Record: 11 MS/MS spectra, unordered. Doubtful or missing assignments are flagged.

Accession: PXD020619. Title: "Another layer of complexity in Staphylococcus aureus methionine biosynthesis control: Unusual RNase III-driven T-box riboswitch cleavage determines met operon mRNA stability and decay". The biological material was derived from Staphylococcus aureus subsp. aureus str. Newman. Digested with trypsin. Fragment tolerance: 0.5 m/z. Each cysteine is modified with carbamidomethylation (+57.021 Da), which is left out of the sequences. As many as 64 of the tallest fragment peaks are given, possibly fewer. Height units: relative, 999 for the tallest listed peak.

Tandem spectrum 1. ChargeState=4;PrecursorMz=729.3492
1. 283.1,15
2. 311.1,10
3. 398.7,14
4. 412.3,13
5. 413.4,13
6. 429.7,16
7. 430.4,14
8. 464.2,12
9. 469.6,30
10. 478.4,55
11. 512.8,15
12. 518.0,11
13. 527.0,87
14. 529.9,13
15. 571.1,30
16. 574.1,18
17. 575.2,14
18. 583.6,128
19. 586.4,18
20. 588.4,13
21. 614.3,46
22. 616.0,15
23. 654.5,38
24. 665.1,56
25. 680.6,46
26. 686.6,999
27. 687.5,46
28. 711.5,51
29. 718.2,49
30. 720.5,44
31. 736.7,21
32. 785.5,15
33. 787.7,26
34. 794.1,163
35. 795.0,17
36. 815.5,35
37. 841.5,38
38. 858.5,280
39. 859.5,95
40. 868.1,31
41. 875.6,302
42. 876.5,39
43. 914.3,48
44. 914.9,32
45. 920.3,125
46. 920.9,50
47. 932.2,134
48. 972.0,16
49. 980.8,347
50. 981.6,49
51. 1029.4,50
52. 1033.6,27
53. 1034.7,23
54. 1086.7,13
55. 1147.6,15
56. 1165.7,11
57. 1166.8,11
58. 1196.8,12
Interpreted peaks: 736.7 [y14^2], 794.1 [y15^2 +D], 875.6 [y16^2 +Y], 932.2 [y17^2 +L], 980.8 [y18^2 +P], 686.6 [y19^3 +P], 920.3 [y25^3], 858.5 [b8], 478.4 [b9^2 +P], 527.0 [b10^2 +P], 583.6 [b11^2 +L], 859.5 [b8 isotope]
Sequences that fit: {"GVEYHSANPPLYDSSTFHQTSLGGDVK[+8.0142]": "high"}
Mods: a heavy SILAC label on K27; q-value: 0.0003; Order not shown by the fragments: G1-V2, E3-N8, S14-K27

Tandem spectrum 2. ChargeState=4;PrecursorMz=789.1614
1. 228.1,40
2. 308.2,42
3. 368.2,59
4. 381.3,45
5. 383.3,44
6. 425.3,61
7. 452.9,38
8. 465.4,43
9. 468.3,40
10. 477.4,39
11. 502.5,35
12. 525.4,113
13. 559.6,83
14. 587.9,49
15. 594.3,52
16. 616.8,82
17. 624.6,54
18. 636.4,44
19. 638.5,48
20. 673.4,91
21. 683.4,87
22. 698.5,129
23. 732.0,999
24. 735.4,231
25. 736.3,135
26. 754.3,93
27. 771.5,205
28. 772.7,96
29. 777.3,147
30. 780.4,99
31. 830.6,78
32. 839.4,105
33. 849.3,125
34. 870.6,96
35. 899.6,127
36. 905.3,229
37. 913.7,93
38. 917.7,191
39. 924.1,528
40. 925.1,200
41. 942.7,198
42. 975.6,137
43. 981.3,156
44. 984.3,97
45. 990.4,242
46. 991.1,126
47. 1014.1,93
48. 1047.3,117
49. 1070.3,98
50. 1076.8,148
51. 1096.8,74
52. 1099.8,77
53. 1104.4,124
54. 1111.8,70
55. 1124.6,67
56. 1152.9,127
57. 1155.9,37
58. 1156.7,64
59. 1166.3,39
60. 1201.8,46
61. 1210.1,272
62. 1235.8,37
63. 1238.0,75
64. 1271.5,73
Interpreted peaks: 468.3 [y4], 525.4 [y5 +G], 638.5 [y6 +L], 735.4 [y7 +P], 368.2 [y7^2], 425.3 [y8^2 +N], 984.3 [y18^2], 981.3 [y26^3], 683.4 [b6], 1096.8 [b19^2], 1152.9 [b20^2 +L], 1210.1 [b21^2 +N], 849.3 [y8 or y15^2], 736.3 [y7 isotope]
Sequences that fit: {"IVPEEDMPYLPDGR[+10.0083]PIDIMLNPLGVPSR[+10.0083]": "high"}
Mods: a heavy SILAC label on R14 and a heavy SILAC label on R28; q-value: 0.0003; Order not shown by the fragments: I1-V2, P3-D6, M7-L10, P11-M19, V25-R28

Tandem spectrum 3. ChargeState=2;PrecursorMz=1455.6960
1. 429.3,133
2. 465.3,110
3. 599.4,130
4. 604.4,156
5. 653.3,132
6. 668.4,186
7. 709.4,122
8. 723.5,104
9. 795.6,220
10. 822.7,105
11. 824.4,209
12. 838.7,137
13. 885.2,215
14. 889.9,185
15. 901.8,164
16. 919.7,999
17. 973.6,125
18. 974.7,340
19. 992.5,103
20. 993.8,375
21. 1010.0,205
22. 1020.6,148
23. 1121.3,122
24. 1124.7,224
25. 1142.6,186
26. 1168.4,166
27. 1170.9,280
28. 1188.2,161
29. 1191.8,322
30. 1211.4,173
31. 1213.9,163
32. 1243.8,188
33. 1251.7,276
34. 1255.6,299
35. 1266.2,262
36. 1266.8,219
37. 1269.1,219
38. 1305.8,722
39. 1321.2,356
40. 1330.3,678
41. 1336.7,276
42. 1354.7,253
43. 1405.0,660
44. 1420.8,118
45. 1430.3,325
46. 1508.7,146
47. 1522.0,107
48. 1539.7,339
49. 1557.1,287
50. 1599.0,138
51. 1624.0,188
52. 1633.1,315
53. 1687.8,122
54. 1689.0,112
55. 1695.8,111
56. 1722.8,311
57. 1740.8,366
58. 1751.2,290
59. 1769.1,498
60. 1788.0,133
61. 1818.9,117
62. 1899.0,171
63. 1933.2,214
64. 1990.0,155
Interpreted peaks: 974.7 [y7], 1170.9 [y9 +PV], 1557.1 [y13], 1769.1 [y15 +LV], 885.2 [y15^2], 1121.3 [y19^2], 1142.6 [b9], 1255.6 [b10 +L], 1354.7 [b11 +V], 1740.8 [b15], 1330.3 [b22^2], 709.4 [b6-18], 824.4 [b7-17], 1124.7 [b9-18], 1336.7 [b11-18], 1508.7 [b13-17], 1722.8 [b15-18]
Sequences that fit: {"FYTEEGNWDLVGNNTPVFFFR[+10.0083]DPK[+8.0142]": "high"}
Mods: a heavy SILAC label on R21 and a heavy SILAC label on K24; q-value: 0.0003; Order not shown by the fragments: F1-E5, G6-D9, G12-T15, P16-V17, F18-D22, P23-K24

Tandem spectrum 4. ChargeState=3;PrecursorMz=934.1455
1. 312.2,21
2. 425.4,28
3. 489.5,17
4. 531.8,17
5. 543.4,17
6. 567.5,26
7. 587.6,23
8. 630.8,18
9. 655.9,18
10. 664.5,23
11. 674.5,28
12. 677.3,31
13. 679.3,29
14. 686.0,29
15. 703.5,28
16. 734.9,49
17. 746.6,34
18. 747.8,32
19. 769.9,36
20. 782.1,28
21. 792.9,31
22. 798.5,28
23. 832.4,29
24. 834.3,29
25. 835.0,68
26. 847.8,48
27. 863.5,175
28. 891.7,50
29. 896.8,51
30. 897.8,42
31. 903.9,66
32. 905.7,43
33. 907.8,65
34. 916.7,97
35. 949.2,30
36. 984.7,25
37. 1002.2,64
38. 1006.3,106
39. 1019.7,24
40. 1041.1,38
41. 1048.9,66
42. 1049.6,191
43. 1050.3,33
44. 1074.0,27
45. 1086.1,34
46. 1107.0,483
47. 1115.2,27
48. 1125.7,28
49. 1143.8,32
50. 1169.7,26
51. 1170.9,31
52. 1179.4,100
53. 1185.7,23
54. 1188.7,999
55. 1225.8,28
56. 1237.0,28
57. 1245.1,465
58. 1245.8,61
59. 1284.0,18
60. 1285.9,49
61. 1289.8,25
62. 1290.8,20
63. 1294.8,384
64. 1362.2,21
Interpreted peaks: 677.3 [y12^2], 734.9 [y13^2 +D], 835.0 [y15^2 +SL], 891.7 [y16^2 +I], 949.2 [y17^2 +D], 1006.3 [y18^2 +N], 1049.6 [y19^2 +S], 1107.0 [y20^2 +D], 1188.7 [y21^2 +Y], 1245.1 [y22^2 +L], 1294.8 [y23^2 +V], 863.5 [y23^3], 312.2 [b3 +LVV], 425.4 [b4 +L], 703.5 [b6 +YD], 1179.4 [y21-18^2]
Sequences that fit: {"LVVLYDSNDISLDGELNK[+8.0142]AFSENTK[+8.0142]": "high"}
Mods: a heavy SILAC label on K18 and a heavy SILAC label on K25; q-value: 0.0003; Order not shown by the fragments: L1-V2, S11-L12, G14-K25

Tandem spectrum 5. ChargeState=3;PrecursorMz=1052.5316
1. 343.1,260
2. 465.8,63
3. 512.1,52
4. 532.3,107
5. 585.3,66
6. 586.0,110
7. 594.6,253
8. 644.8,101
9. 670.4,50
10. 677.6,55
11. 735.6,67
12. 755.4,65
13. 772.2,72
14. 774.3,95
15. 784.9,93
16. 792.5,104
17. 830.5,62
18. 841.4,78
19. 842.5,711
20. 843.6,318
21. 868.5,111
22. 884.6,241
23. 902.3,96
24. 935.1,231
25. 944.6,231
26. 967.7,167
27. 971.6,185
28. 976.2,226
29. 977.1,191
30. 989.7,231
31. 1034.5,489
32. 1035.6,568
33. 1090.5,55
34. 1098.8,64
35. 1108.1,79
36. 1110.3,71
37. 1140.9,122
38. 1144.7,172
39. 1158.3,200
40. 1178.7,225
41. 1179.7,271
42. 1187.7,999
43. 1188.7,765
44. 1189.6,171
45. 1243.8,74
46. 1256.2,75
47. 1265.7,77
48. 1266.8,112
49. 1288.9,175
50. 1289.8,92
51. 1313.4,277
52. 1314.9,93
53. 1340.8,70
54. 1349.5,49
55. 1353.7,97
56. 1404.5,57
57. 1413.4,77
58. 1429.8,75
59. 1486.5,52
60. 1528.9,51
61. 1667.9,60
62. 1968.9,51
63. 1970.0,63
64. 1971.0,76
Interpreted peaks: 532.3 [y4], 842.5 [y7 +PNV], 1090.5 [y9 +FT], 1187.7 [y10 +P], 594.6 [y10^2], 1288.9 [y11 +T], 644.8 [y11^2], 989.7 [y18^2], 1178.7 [b9], 1265.7 [b10 +S], 1968.9 [b17], 1486.5 [b26^2], 1243.8 [y22-18^2], 884.6 [b7-18], 976.2 [b17-18^2], 902.3 [y16^2 or b7], 843.6 [y7 isotope], 1188.7 [y10 isotope], 1289.8 [y11 isotope], 1970.0 [b17 isotope]
Sequences that fit: {"FYLDLNK[+8.0142]YISSQADNSTPFTPNVSLFR[+10.0083]": "high"}
Mods: a heavy SILAC label on K7 and a heavy SILAC label on R27; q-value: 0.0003; Order not shown by the fragments: F1-I9, S11-S16, F19-T20, P21-V23, S24-F26

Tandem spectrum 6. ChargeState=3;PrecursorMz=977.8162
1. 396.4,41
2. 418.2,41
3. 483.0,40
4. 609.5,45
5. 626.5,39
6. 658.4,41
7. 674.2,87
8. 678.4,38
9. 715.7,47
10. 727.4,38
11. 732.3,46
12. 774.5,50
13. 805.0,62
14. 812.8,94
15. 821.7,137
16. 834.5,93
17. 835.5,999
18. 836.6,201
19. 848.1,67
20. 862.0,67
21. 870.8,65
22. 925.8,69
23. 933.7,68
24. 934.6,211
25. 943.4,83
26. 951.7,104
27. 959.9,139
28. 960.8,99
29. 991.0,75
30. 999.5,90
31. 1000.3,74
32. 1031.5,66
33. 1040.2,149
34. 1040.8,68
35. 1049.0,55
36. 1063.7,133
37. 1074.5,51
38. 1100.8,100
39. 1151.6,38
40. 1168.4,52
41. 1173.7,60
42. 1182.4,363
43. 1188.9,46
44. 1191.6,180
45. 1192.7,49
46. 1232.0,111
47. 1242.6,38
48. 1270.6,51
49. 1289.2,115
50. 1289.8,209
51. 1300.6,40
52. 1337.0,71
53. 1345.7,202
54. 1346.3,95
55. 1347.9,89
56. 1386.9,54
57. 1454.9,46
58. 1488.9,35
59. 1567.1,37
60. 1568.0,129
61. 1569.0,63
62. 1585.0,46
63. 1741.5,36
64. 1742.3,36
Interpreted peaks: 609.5 [y5], 835.5 [y7 +PE], 934.6 [y8 +V], 1063.7 [y9 +E], 1191.6 [y10 +Q], 1347.9 [y12 +GV], 1100.8 [y20^2], 1182.4 [y21^2 +Y], 1232.0 [y22^2 +V], 1289.2 [y23^2 +D], 1345.7 [y24^2 +I], 1585.0 [b14], 999.5 [b18^2], 1074.5 [b9-17], 1454.9 [b13-17], 812.8 [b15-18^2], 1040.2 [b19-18^2], 1188.9 [b22-18^2], 821.7 [b15^2 or y22^3], 836.6 [y7 isotope], 1192.7 [y10 isotope]
Sequences that fit: {"QLIDVYEETGHSVIGVQEVPEADTHR[+10.0083]": "very high"}
Mods: a heavy SILAC label on R26; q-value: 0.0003; Order not shown by the fragments: Q1-L2, E7-I14, G15-V16, P20-E21, A22-R26

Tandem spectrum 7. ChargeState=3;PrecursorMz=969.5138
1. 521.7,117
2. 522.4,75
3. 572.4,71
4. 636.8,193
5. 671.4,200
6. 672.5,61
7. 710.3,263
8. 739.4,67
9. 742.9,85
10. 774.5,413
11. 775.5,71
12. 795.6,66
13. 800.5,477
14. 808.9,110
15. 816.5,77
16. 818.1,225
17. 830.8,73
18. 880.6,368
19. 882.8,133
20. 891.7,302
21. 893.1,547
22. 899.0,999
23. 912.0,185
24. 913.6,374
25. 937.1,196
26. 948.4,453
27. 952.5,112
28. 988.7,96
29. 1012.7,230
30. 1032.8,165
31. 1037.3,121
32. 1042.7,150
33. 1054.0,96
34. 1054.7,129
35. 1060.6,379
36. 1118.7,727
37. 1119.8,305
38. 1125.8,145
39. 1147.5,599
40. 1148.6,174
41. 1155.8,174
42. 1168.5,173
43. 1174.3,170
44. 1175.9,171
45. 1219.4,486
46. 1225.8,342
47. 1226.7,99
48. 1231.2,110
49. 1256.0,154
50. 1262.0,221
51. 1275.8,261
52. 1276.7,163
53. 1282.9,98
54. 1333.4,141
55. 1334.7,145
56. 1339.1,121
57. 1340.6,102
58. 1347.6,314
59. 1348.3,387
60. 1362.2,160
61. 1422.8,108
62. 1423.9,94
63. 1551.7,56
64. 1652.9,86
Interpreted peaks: 671.4 [y6], 800.5 [y7 +E], 913.6 [y8 +L], 1060.6 [y9 +F], 1147.5 [y10 +S], 1275.8 [y11 +Q], 1422.8 [y12 +F], 1551.7 [y13 +E], 1652.9 [y14 +T], 1231.2 [y21^2], 1347.6 [y23^2 +PK[+8.0142]], 899.0 [y23^3], 1042.7 [b9], 1155.8 [b10 +L], 742.9 [b13^2 +VTE], 816.5 [b14^2 +F], 880.6 [b15^2 +Q], 1054.0 [b18^2 +SFL], 1118.7 [b19^2 +E], 1175.9 [b20^2 +N], 1262.0 [b22^2 +TA], 1362.2 [b24^2 +TV], 988.7 [b17-18^2], 818.1 [y14-18^2 or b21^3], 1148.6 [y10 isotope], 1276.7 [y11 isotope], 1423.9 [y12 isotope]
Sequences that fit: {"IVPK[+8.0142]DER[+10.0083]DALVTEFQSFLENTATVR[+10.0083]": "low", "LVPK[+8.0142]DER[+10.0083]DALVTEFQSFLENTATVR[+10.0083]": "low"}
The sequence fits with Ile and with Leu.

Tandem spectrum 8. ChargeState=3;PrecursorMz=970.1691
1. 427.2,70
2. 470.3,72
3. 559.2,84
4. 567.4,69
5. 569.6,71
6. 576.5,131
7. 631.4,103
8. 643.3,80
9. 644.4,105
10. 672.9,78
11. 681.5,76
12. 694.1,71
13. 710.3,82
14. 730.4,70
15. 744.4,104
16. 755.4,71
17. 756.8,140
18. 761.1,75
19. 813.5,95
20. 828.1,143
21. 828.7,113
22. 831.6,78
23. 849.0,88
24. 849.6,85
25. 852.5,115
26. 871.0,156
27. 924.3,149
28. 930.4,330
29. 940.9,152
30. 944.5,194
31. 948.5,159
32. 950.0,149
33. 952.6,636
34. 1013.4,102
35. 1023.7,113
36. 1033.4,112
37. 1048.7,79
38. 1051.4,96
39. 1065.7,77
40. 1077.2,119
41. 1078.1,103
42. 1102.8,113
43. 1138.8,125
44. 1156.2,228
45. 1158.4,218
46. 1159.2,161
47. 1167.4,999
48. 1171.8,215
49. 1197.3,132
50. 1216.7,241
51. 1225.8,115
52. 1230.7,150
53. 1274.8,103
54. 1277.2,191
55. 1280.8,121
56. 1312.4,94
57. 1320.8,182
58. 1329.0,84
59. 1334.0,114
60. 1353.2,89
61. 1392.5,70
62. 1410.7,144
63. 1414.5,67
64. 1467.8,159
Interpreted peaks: 831.6 [y7], 944.5 [y8 +L], 1171.8 [y10 +NI], 694.1 [y12^2 +SQ], 930.4 [y17^2], 1167.4 [y21^2], 1216.7 [y22^2 +V], 1280.8 [y23^2 +Q], 1320.8 [b24^2], 813.5 [y7-18], 576.5 [b5 or b10^2], 744.4 [y6 or y13^2]
Sequences that fit: {"ANYQVPYTITVNGTSQNILSNLTFNK[+8.0142]": "high"}
Mods: a heavy SILAC label on K26; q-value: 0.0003; Order not shown by the fragments: A1-Y3, P6-I9, T10-T14, S15-Q16, N17-I18, S20-F24, N25-K26

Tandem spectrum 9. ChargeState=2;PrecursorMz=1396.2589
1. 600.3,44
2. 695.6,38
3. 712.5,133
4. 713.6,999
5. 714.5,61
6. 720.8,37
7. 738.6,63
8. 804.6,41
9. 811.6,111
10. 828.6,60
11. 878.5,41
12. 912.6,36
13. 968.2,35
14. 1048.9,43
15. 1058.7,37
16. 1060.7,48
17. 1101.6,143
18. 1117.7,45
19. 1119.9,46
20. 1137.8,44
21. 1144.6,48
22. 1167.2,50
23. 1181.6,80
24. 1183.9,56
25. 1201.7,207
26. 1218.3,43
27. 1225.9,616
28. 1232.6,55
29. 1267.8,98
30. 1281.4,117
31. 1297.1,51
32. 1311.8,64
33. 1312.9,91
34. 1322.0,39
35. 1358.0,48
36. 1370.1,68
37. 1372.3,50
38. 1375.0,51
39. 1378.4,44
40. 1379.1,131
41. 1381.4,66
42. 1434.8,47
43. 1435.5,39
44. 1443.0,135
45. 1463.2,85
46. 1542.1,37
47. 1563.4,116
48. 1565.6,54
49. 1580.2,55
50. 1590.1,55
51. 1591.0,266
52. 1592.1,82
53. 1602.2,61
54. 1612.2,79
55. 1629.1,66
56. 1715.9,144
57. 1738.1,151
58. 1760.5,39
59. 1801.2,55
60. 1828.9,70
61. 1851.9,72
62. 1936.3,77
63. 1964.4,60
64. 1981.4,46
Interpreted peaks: 600.3 [y6], 713.6 [y7 +I], 828.6 [y8 +D], 1201.7 [y11 +PLY], 1443.0 [y13 +IQ], 1542.1 [y14 +V], 1629.1 [y15 +S], 1715.9 [y16 +S], 1225.9 [y22^2], 738.6 [b6], 1463.2 [b13], 1591.0 [b14 +Q], 1801.2 [b16 +PL], 1964.4 [b17 +Y], 695.6 [y7-18], 811.6 [y8-17], 1183.9 [y11-18], 1311.8 [y12-18], 1312.9 [y12-17], 1281.4 [y23-18^2], 1058.7 [b9-18], 1232.6 [b11-18], 1936.3 [a17], 714.5 [y7 isotope], 1592.1 [b14 isotope]
Sequences that fit: {"LVEMVR[+10.0083]PQLSSVIQPLYDIGAVGMR[+10.0083]": "very high"}
Mods: a heavy SILAC label on R6 and a heavy SILAC label on R25; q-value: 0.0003; Order not shown by the fragments: L1-E3, M4-R6, P7-L9, P15-L16, G20-R25

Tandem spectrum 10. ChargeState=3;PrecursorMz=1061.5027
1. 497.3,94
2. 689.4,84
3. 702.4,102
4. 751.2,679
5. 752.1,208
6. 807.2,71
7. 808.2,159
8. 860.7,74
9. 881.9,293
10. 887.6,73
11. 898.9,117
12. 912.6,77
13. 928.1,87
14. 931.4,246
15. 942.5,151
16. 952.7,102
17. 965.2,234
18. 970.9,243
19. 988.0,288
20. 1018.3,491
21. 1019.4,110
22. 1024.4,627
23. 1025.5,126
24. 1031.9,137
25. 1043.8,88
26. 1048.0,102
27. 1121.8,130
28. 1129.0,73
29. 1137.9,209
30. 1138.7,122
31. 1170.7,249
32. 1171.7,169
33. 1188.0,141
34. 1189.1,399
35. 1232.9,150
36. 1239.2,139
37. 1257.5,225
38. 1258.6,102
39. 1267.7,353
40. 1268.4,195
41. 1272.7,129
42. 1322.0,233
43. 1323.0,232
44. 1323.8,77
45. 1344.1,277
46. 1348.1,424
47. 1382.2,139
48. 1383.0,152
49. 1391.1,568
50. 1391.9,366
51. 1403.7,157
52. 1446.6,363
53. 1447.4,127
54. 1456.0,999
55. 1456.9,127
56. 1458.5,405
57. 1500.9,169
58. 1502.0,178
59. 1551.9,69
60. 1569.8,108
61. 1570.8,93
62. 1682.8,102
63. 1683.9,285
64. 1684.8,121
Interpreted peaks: 497.3 [y5], 942.5 [y9], 1170.7 [y11 +VE], 1403.7 [y13 +PK[+8.0142]], 1500.9 [y14 +P], 751.2 [y14^2], 931.4 [y17^2 +VFN], 988.0 [y18^2 +L], 1137.9 [y20^2 +YH], 1188.0 [y21^2 +T], 1682.8 [b14], 702.4 [y13^2 or b12-18^2], 808.2 [y15^2 or b7], 1391.1 [y25^2 or b24-18^2], 1171.7 [y11 isotope], 1502.0 [y14 isotope]
Sequences that fit: {"ICESCGTTYHLVFNPPK[+8.0142]VEGICDIDGGK[+8.0142]": "high"}
Mods: a heavy SILAC label on K17 and a heavy SILAC label on K28; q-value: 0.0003; Order not shown by the fragments: I1-T7, Y9-H10, V12-N14, P16-K17, V18-E19, G20-D23, I24-K28

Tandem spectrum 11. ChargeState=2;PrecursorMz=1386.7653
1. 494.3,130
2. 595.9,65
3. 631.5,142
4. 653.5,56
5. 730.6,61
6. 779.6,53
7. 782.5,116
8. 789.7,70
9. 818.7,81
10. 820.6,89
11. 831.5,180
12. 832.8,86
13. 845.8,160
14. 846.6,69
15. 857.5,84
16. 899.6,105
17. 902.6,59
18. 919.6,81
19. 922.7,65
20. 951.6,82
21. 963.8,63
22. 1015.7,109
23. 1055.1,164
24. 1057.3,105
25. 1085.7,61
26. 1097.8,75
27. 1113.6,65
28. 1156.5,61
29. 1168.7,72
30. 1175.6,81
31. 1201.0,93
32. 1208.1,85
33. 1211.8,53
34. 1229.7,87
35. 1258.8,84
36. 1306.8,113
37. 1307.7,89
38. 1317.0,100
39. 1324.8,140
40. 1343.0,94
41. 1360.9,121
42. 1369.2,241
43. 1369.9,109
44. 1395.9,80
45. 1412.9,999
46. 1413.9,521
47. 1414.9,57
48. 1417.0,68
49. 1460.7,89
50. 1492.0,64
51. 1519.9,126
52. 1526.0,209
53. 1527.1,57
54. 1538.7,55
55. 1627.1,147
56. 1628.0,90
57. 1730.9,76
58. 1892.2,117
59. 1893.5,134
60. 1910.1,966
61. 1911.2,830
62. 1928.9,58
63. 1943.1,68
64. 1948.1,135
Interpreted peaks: 494.3 [y4], 631.5 [y5 +H], 730.6 [y6 +V], 831.5 [y7 +T], 1015.7 [y9 +AI], 1412.9 [y13], 1526.0 [y14 +I], 1627.1 [y15 +T], 1910.1 [y17 +PW], 1360.9 [b11], 1097.8 [y10-17], 1211.8 [y11-17], 1395.9 [y13-17], 1892.2 [y17-18], 1229.7 [b10-18], 1413.9 [y13 isotope], 1527.1 [y14 isotope], 1628.0 [y15 isotope], 1911.2 [y17 isotope]
Sequences that fit: {"FIIWTTTPWTIPSNVAITVHPELK[+8.0142]": "high"}
Mods: a heavy SILAC label on K24; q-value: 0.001; Order not shown by the fragments: F1-T7, P8-W9, P12-V15, A16-I17, P21-K24